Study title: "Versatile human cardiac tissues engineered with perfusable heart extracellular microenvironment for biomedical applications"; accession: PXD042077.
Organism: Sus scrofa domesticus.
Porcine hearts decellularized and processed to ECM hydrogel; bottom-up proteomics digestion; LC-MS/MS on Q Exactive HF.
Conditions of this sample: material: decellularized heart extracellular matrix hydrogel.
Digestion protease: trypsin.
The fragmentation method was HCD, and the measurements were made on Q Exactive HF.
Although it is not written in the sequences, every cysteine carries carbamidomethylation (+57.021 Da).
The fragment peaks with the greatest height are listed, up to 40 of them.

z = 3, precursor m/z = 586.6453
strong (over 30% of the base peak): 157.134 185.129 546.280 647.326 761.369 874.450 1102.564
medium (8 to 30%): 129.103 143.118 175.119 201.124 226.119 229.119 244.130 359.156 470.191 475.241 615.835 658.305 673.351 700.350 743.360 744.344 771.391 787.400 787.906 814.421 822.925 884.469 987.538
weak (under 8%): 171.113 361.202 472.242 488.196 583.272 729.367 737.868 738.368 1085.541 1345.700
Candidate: IAVEDKDLINTANWR
Confidence: very strong, 99%
Modifications: none; Precursor error: +1.9 ppm; Explained intensity: 87%; Bonds covered: 14 of 14; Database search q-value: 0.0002; From protein: Desmocollin 2 (DSC2, A0A8D1HXR8); Protein positions: 376-390; Protein's organism: Sus scrofa
Marked peaks:
* 761.37 = y6
* 185.13 = b2
* 157.13 = a2
* 647.33 = y5
* 1102.56 = y9
* 546.28 = y4
* 874.45 = y7
* 987.54 = y8
* 475.24 = y3
* 771.39 = b7
* 884.47 = b8
* 744.34 = y6-NH3
* 175.12 = y1
* 244.13 = internal DK
* 143.12 = internal AV-CO
* 743.36 = y6-H2O
* 201.12 = internal VE-CO
* 229.12 = internal VE
* 787.91 = y13++ 13C
* 787.40 = y13++
* 673.35 = y11++
* 615.84 = y10++
* 822.93 = y14++
* 359.16 = internal DKD
* 1345.70 = y11
* 738.37 = y12++ 13C
* 361.20 = y2
* 171.11 = internal AV
* 488.20 = internal EDKD
* 737.87 = y12++
* 472.24 = internal VEDK
* 1085.54 = y9-NH3